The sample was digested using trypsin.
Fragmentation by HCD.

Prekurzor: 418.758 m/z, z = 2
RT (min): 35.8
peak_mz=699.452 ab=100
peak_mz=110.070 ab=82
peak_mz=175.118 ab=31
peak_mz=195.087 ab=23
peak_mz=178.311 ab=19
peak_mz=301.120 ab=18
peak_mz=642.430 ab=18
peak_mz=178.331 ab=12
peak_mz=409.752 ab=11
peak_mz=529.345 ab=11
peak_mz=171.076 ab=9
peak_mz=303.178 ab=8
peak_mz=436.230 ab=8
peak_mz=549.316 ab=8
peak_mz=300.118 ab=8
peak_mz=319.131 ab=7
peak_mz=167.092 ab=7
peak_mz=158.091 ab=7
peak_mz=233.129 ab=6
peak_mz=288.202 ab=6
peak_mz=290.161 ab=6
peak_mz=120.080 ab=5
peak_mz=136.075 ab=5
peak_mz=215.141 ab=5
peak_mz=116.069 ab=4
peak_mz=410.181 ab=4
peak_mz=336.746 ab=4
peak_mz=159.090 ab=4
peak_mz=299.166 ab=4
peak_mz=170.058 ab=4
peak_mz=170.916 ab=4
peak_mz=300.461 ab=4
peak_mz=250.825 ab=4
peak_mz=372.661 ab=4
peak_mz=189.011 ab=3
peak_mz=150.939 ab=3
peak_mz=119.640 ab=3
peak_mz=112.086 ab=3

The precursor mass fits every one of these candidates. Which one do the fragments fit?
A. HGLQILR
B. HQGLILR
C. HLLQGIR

It is A, HGLQILR. Ion types: b and y; matched: 8 for A, 5 for B and 4 for C.

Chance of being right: 99%
Annotation: Imm-H at 110.07, Imm-R-NH3 at 112.09, y(1)-NH3 at 158.09, a(2) at 167.09, y(1) at 175.12, b(2) at 195.09, y(2) at 288.20, b(3)-H2O at 290.16, prec-H2O^2+ at 409.75, b(4) at 436.23, y(4) at 529.35, b(5) at 549.32, y(5) at 642.43, y(6) at 699.45